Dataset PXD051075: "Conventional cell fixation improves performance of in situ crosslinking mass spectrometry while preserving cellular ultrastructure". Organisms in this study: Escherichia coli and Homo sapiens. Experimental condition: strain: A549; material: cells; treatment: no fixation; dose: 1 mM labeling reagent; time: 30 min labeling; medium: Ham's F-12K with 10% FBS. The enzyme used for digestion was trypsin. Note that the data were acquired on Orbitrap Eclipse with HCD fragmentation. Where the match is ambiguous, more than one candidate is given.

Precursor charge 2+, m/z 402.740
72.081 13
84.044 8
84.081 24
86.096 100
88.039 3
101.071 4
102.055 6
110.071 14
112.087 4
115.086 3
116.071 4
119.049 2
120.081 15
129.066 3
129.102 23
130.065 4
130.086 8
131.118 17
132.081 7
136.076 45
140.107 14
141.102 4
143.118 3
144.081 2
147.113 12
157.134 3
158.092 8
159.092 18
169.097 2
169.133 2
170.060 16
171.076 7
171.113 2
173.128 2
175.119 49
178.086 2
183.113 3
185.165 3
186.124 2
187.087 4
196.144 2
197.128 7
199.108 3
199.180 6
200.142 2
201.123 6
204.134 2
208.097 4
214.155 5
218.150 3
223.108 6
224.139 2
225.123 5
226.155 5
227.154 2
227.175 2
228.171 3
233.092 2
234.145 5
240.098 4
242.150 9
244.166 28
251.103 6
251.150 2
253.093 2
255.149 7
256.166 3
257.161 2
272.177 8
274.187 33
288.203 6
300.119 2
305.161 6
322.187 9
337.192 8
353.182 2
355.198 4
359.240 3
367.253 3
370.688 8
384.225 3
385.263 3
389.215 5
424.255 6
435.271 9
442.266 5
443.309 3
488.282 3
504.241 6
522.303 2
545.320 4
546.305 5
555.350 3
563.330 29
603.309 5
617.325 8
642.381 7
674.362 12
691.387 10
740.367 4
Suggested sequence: AVAFGK[+56.0262]R
Posterior probability: 80%
Runners-up: LQPPPPR, probability 10%
The fragments do not clearly separate these candidates.
Neutral mass: 803.465 Da
Fragment matches, taking the likeliest candidate: y1 +R = 175.12 | y2 +K[+56.0262] = 359.24 | y4 +FG = 563.33 | b2 +AV = 171.11 | b3 +A = 242.15 | b4 +F = 389.22 | y1-NH3 = 158.09 | y4-H2O = 545.32 | y4-NH3 = 546.31 | b3-H2O = 224.14 | a2 = 143.12 | a3 = 214.16 | Imm-V = 72.08 | Imm-R-NH3 = 112.09 | Imm-F = 120.08